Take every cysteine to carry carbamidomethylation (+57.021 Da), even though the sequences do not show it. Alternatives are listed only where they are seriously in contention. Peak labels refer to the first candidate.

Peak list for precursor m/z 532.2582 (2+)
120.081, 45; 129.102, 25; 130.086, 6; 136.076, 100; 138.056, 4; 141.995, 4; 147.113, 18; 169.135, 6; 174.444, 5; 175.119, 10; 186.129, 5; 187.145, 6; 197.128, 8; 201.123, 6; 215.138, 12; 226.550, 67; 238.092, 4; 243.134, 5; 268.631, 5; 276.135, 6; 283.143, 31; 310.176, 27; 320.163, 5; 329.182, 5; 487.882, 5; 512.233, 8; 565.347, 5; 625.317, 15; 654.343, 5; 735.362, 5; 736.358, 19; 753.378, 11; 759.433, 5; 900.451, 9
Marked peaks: 147.113 y1 +K, 310.176 y2 +Y, 512.233 y4 +SD, 625.317 y5 +L, 753.378 y6 +Q, 900.451 y7 +F, 129.102 y1-H2O, 130.086 y1-NH3, 735.362 y6-H2O, 736.358 y6-NH3, 283.143 a2, 201.123 int. LS, 276.135 int. FQ, 329.182 int. QLS, 120.081 imm F, 136.076 imm Y
Proposed peptide: YFQLSDYK [near certain]
PTMs: none; Elemental formula: C51H70N10O15; Bond coverage: 6 of 7; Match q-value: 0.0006; Precursor neutral mass: 1062.502 Da; Order taken from the database: S5-D6

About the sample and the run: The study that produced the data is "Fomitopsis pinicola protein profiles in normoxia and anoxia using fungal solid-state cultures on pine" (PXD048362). The specimen is from Fomitopsis pinicola. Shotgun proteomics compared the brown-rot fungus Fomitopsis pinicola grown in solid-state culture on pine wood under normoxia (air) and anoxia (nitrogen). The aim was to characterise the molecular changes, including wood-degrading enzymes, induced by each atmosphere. Proteins were digested with trypsin. Instrument | Orbitrap Exploris 480.